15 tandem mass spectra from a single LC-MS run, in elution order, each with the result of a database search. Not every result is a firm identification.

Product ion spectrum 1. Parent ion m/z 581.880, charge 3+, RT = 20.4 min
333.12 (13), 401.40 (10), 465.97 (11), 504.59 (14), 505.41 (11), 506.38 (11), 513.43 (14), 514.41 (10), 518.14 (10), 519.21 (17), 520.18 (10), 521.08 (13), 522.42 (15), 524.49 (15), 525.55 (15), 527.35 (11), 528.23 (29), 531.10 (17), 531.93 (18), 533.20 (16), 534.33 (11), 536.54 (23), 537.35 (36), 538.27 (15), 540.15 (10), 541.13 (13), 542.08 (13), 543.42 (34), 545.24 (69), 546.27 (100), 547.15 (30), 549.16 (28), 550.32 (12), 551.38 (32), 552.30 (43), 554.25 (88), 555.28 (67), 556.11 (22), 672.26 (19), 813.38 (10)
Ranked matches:
1. VPDEEENEES[+79.9663]DNEK selected as M+1 (confidence 75%)
2. none of these (confidence 25%)
Fragment matches: [(465.97, "y7²⁺"), (536.54, "b9²⁺"), (549.16, "p-H3PO4³⁺"), (552.30, "b5-H2O"), (672.26, "y5"), (813.38, "b7")]

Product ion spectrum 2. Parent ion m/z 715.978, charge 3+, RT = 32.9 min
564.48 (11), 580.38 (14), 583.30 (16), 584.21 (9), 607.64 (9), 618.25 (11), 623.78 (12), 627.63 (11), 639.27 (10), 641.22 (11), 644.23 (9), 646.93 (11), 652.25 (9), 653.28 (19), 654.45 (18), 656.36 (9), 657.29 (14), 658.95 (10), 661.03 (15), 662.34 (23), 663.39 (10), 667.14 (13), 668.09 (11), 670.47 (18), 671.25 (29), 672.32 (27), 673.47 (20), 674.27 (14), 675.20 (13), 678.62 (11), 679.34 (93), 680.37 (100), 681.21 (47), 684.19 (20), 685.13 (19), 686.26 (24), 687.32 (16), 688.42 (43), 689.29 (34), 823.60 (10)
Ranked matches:
1. EELQSGVDAANSAAQQY[+79.9663]QR selected as M+1 (confidence 35%)
2. none of these (confidence 65%)
Fragment matches: [(644.23, "b6 or y11²⁺"), (823.60, "y15²⁺")]

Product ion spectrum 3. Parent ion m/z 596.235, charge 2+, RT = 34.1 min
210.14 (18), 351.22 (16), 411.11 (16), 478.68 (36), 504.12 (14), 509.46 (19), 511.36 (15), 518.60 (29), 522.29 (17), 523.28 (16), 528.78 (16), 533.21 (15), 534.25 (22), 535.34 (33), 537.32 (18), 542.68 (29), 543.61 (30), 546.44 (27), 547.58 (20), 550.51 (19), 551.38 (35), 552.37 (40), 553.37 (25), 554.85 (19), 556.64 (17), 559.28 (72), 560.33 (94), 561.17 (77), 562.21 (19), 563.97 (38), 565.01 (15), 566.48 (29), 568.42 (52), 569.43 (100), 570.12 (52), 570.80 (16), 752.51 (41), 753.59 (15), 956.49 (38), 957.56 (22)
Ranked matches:
1. FSGFY[+79.9663]SM[+15.9949]QK selected as M+1 (confidence 65%)
2. none of these (confidence 35%)
Fragment matches: [(478.68, "y7²⁺"), (509.46, "y4"), (522.29, "y8²⁺"), (752.51, "y5"), (753.59, "y5+i"), (956.49, "y7"), (957.56, "y7+i")]

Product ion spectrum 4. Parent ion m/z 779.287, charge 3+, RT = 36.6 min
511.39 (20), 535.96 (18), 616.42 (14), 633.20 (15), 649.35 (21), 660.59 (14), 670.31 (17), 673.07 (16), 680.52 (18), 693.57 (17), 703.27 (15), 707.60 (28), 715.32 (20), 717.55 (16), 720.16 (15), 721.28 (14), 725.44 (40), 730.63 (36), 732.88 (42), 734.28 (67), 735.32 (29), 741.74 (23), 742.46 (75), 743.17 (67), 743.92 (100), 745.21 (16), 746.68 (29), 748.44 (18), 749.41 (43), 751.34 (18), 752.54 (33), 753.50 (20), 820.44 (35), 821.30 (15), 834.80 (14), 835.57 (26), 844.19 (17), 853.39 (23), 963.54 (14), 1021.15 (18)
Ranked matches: unidentified

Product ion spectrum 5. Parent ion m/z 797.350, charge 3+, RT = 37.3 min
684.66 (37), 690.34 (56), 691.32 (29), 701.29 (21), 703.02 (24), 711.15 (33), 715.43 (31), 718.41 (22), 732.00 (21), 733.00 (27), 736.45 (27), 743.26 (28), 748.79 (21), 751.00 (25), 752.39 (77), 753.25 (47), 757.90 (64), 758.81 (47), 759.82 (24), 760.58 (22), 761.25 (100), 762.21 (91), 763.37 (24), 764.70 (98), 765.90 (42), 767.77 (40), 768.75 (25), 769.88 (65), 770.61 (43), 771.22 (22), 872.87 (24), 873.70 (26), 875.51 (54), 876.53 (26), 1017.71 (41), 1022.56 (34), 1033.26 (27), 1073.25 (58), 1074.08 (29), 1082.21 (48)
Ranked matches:
1. LLEGEDAHLSSSQFSSGS[+79.9663]QSSR selected as M+1 (confidence 25%)
2. LLEGEDAHLSSSQFSSGSQSS[+79.9663]R selected as M+1 (confidence 25%)
3. LLEGEDAHLSSSQFSSGSQS[+79.9663]SR selected as M+1 (confidence 20%)
4. none of these (confidence 30%)
Same sequence; the site is what is uncertain.
Fragment matches (top candidate): [(684.66, "b13²⁺"), (690.34, "y7-H3PO4"), (691.32, "y7-H3PO4+i"), (701.29, "y6"), (757.90, "b14²⁺"), (764.70, "p-H3PO4³⁺"), (771.22, "y7-NH3"), (873.70, "b17²⁺"), (875.51, "y8 or y17-H3PO4²⁺"), (1017.71, "y19²⁺"), (1022.56, "y9"), (1082.21, "y20²⁺")]

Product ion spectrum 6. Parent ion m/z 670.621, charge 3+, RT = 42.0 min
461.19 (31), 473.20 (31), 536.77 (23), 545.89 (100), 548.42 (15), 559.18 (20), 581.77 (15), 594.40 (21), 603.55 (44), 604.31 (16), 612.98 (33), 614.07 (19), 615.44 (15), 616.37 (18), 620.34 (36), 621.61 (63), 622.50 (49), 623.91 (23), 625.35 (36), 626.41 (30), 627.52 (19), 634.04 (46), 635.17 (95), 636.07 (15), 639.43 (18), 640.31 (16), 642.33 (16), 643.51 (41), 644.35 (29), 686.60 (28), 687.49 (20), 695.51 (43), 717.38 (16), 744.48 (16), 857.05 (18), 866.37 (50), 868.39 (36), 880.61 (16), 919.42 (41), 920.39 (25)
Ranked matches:
1. FLEDDPSDPTY[+79.9663]TSSLGGK selected as M+1 (confidence 65%)
2. none of these (confidence 35%)
Fragment matches: [(461.19, "y5"), (545.89, "y10²⁺"), (548.42, "y6"), (559.18, "b10²⁺"), (603.55, "y11²⁺"), (620.34, "b5"), (695.51, "y13²⁺"), (717.38, "b6"), (919.42, "b8"), (920.39, "b8+i")]

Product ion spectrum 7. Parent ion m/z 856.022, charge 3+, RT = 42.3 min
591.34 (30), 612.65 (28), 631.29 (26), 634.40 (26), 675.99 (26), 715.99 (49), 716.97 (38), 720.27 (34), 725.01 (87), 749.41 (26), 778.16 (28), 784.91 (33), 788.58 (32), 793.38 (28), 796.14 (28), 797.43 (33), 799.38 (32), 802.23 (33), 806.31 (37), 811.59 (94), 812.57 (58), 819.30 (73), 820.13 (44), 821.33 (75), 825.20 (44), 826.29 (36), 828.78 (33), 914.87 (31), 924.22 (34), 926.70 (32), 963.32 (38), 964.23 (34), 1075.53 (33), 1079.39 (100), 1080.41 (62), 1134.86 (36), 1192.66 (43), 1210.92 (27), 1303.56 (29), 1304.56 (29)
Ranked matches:
1. ALLSSSGLNEY[+79.9663]EEENEEEDAEK selected as M+1 (confidence 55%)
2. ALLS[+79.9663]SSGLNEYEEENEEEDAEK selected as M+1 (confidence 5%)
3. ALLSSS[+79.9663]GLNEYEEENEEEDAEK selected as M+1 (confidence 5%)
4. ALLSS[+79.9663]SGLNEYEEENEEEDAEK selected as M+1 (confidence 5%)
5. none of these (confidence 30%)
Same sequence; the site is what is uncertain.
Fragment matches (top candidate): [(591.34, "y5"), (675.99, "y11²⁺"), (720.27, "y6"), (797.43, "y12²⁺"), (802.23, "b14²⁺"), (963.32, "y8"), (1134.86, "y19²⁺")]

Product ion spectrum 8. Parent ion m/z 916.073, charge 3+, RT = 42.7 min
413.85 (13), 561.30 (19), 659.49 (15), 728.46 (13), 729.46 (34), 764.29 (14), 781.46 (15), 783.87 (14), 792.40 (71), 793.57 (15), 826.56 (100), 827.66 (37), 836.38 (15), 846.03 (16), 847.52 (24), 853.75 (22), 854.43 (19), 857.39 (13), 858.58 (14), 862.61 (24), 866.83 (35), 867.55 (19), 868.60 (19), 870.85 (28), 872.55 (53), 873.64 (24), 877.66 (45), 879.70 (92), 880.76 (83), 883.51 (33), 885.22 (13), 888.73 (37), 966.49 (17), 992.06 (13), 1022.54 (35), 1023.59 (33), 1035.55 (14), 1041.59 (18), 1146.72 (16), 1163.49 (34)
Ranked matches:
1. TPTPST[+79.9663]PGDTQPN[+0.9840]T[+79.9663]PAPVPPAEDGIK (confidence 40%)
2. T[+79.9663]PTPSTPGDTQPNT[+79.9663]PAPVPPAEDGIK selected as M+1 (confidence 15%)
3. TPTPST[+79.9663]PGDTQPNT[+79.9663]PAPVPPAEDGIK selected as M+1 (confidence 10%)
4. TPT[+79.9663]PSTPGDTQPNT[+79.9663]PAPVPPAEDGIK selected as M+1 (confidence 10%)
5. none of these (confidence 25%)
Fragment matches (top candidate): [(413.85, "y8²⁺"), (561.30, "y5"), (729.46, "y7"), (792.40, "y15²⁺"), (826.56, "y8"), (827.66, "y8+i"), (836.38, "b9-H3PO4"), (847.52, "y16-H2O²⁺"), (862.61, "b17-H3PO4²⁺"), (883.51, "p-H3PO4³⁺"), (1022.54, "y10"), (1035.55, "b10"), (1041.59, "y20²⁺"), (1163.49, "b11")]

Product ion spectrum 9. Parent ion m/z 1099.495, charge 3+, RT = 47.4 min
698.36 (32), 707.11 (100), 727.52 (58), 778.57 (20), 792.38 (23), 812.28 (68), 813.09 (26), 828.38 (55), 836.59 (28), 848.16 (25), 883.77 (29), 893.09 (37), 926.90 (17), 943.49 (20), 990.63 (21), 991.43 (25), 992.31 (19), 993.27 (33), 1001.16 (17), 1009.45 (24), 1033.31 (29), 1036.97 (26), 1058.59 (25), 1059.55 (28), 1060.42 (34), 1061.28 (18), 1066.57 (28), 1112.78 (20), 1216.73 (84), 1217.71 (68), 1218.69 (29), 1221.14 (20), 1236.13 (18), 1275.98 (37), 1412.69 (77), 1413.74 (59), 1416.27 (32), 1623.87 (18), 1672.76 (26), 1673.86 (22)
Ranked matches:
1. VDGETAS[+79.9663]DSESRAESAPLPVSADDTPEVLNR selected as M+2 (confidence 40%)
2. VDGET[+79.9663]ASDSESRAESAPLPVSADDTPEVLNR selected as M+2 (confidence 20%)
3. VDGETASDS[+79.9663]ESRAESAPLPVSADDTPEVLNR selected as M+2 (confidence 15%)
4. VDGETASDSES[+79.9663]RAESAPLPVSADDTPEVLNR selected as M+2 (confidence 5%)
5. none of these (confidence 20%)
Same sequence; the site is what is uncertain.
From protein: Phosphatidate cytidylyltransferase 2 (CDS2, O95674)
Protein's organism: Homo sapiens
Fragment matches (top candidate): [(707.11, "y13²⁺"), (727.52, "y6"), (792.38, "b15-H2O²⁺"), (812.28, "y15²⁺"), (828.38, "y7"), (836.59, "b17-H3PO4²⁺"), (893.09, "b18-H3PO4²⁺"), (943.49, "y8"), (990.63, "b19²⁺"), (991.43, "y19²⁺ or b20-H3PO4²⁺"), (1058.59, "y9"), (1060.42, "b11-H3PO4 or y20-H2O²⁺"), (1066.57, "p-H3PO4³⁺"), (1112.78, "y21²⁺"), (1216.73, "y11"), (1217.71, "y11+i"), (1412.69, "y13"), (1413.74, "y13+i"), (1672.76, "b16"), (1673.86, "b16+i")]

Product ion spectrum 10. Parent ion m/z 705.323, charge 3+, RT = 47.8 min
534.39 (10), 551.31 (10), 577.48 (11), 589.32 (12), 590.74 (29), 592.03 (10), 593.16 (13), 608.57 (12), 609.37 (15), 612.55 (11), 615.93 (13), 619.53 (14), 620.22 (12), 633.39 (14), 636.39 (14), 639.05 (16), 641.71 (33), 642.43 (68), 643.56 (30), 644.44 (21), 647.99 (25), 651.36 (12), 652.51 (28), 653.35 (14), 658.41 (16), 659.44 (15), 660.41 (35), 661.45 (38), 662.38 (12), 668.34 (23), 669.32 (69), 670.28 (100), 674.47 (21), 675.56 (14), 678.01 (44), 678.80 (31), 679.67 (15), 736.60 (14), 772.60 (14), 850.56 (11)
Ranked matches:
1. SSPLGQNDNSEY[+79.9663]VPMLPGK selected as M+1 (confidence 20%)
2. SS[+79.9663]PLGQNDNSEYVPMLPGK selected as M+1 (confidence 10%)
3. none of these (confidence 70%)
Same sequence; the site is what is uncertain.
Fragment matches (top candidate): [(642.43, "y6"), (643.56, "y6+i"), (678.01, "b12-H2O²⁺"), (772.60, "y13²⁺"), (850.56, "b15²⁺")]

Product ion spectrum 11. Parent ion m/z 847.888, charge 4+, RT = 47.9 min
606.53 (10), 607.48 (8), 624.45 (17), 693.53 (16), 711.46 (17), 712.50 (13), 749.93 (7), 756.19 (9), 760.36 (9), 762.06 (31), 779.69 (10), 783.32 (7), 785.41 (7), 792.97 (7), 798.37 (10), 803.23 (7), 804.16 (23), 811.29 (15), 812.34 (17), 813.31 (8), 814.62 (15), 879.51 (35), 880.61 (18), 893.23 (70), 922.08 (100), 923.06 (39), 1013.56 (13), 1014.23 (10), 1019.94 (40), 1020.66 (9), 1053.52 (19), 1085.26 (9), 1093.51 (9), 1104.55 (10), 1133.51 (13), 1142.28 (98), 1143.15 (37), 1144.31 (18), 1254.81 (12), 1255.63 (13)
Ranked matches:
1. TQTPPVSPAPQPTEERLPSS[+79.9663]PVY[+79.9663]EDAASFK selected as M+2 (confidence 30%)
2. TQTPPVSPAPQPTEERLPSS[+79.9663]PVYEDAAS[+79.9663]FK selected as M+2 (confidence 20%)
3. TQTPPVSPAPQPTEERLPS[+79.9663]S[+79.9663]PVYEDAASFK selected as M+2 (confidence 10%)
4. TQTPPVSPAPQPTEERLPS[+79.9663]SPVY[+79.9663]EDAASFK selected as M+2 (confidence 10%)
5. none of these (confidence 30%)
Same sequence; the site is what is uncertain.
Fragment matches (top candidate): [(606.53, "b6-H2O"), (624.45, "b6"), (693.53, "b7-H2O"), (711.46, "b7"), (762.06, "y19³⁺"), (779.69, "y13²⁺"), (879.51, "b9"), (880.61, "b9+i"), (922.08, "y24³⁺"), (1019.94, "y27³⁺"), (1053.52, "y28³⁺"), (1093.51, "y18²⁺"), (1104.55, "b11"), (1142.28, "y19²⁺"), (1254.81, "y21²⁺")]

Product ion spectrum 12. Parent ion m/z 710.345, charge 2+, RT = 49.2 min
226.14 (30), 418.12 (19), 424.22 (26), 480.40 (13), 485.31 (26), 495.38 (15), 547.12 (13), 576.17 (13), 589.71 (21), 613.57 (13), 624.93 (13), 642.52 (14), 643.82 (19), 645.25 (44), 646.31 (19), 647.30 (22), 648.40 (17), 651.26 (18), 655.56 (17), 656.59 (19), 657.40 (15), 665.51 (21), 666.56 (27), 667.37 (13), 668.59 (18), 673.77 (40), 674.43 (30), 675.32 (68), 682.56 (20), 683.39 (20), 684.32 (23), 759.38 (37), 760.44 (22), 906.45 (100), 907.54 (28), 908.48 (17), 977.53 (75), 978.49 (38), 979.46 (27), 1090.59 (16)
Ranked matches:
1. LGASLAFNNIY[+79.9663]R selected as M+1 (confidence 99%)
Explained intensity: 44%
From protein: DNA-dependent protein kinase catalytic subunit (PRKDC, P78527)
Protein's organism: Homo sapiens
Fragment matches: [(418.12, "y2"), (424.22, "b5-H2O"), (495.38, "b6-H2O"), (624.93, "y10²⁺"), (642.52, "b7-H2O"), (645.25, "y4"), (646.31, "y4+i"), (759.38, "y5"), (760.44, "y5+i"), (906.45, "y6"), (907.54, "y6+i"), (977.53, "y7"), (978.49, "y7+i"), (1090.59, "y8")]

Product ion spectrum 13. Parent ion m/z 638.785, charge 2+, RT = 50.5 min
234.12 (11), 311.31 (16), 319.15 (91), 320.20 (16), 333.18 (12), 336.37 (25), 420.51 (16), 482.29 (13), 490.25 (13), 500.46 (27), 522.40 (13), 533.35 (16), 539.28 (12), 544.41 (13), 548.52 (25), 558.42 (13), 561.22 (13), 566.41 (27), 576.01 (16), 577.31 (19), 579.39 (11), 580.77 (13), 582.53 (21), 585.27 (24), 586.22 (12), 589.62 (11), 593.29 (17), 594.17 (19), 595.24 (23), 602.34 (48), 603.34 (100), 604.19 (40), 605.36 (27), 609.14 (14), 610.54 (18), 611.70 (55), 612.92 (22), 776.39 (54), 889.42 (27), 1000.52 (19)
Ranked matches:
1. SGLELY[+79.9663]AEWK selected as M+1 (confidence 99%)
Explained intensity: 20%
From protein: DNA-directed RNA polymerase II subunit RPB1 (POLR2A, P24928)
Protein's organism: Homo sapiens
Fragment matches: [(333.18, "y2"), (482.29, "b5-H2O"), (500.46, "b5"), (533.35, "y4"), (566.41, "y8²⁺"), (776.39, "y5"), (889.42, "y6"), (1000.52, "y7-H2O")]

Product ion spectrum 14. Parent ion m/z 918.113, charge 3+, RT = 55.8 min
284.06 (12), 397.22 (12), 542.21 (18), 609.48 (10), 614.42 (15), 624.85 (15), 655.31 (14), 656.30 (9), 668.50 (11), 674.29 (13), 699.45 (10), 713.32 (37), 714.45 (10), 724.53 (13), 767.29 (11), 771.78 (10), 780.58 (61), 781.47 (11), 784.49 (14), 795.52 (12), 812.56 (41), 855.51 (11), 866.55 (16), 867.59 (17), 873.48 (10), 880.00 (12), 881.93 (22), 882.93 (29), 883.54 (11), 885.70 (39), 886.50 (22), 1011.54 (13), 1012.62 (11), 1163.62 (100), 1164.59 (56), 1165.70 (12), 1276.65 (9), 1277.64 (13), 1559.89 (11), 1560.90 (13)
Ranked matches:
1. KADGQRQALDYVELSPLTQAS[+79.9663]PQR selected as M+1 (confidence 70%)
2. KADGQRQALDYVELSPLTQAS[+79.9663]PQ[+0.9840]R (confidence 10%)
3. KADGQRQALDYVELSPLTQ[+0.9840]AS[+79.9663]PQR (confidence 10%)
A deamidated peptide is hard to tell from a heavier isotope of the unmodified one.
From protein: TRIO and F-actin-binding protein (TRIOBP, Q9H2D6)
Protein's organism: Homo sapiens
Fragment matches (top candidate): [(542.21, "b10²⁺"), (668.50, "y6-H3PO4"), (767.29, "b7-NH3"), (780.58, "y21-H3PO4³⁺"), (784.49, "b7"), (855.51, "b8"), (867.59, "y7"), (883.54, "y15-H2O²⁺"), (1276.65, "y22²⁺"), (1277.64, "y11")]

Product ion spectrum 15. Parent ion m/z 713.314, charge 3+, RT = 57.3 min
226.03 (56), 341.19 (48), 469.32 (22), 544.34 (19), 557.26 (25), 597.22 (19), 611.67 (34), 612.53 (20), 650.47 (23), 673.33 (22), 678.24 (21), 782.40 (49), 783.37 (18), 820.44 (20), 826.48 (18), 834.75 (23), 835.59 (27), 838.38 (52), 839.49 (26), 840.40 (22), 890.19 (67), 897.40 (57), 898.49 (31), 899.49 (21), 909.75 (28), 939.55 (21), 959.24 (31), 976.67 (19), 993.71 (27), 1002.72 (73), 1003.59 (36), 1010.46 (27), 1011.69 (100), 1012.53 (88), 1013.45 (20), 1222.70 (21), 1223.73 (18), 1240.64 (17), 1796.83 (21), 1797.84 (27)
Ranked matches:
1. SVLEDFFTATEGQY[+79.9663]QPQP selected as M+1 (confidence 90%)
Explained intensity: 55%
From protein: Tyrosine-protein kinase Lck (LCK, P06239)
Protein's organism: Homo sapiens
Fragment matches: [(341.19, "y3"), (469.32, "y4"), (544.34, "b5"), (611.67, "b11-H2O²⁺"), (673.33, "b6-H2O"), (820.44, "b7-H2O"), (834.75, "b14²⁺"), (838.38, "b7"), (839.49, "b7+i"), (840.40, "y6"), (890.19, "b15-H2O²⁺"), (897.40, "y7"), (898.49, "y7+i"), (939.55, "b8"), (1002.72, "b17-H2O²⁺"), (1010.46, "b9"), (1011.69, "b17²⁺"), (1240.64, "b11"), (1796.83, "b15"), (1797.84, "b15+i")]

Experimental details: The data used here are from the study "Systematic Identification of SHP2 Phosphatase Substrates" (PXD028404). The sample comes from Homo sapiens. The sample: strain: HEK293 SHP2 knockout; material: cells; genotype: wild-type SHP2; treatment: EGF; extract: global, PT66 phosphotyrosine antibody and PolyMAC enrichment. For digestion, trypsin was used. Instrument: LTQ Orbitrap Velos, CID. MS2 resolution: low (0.5 m/z tolerance).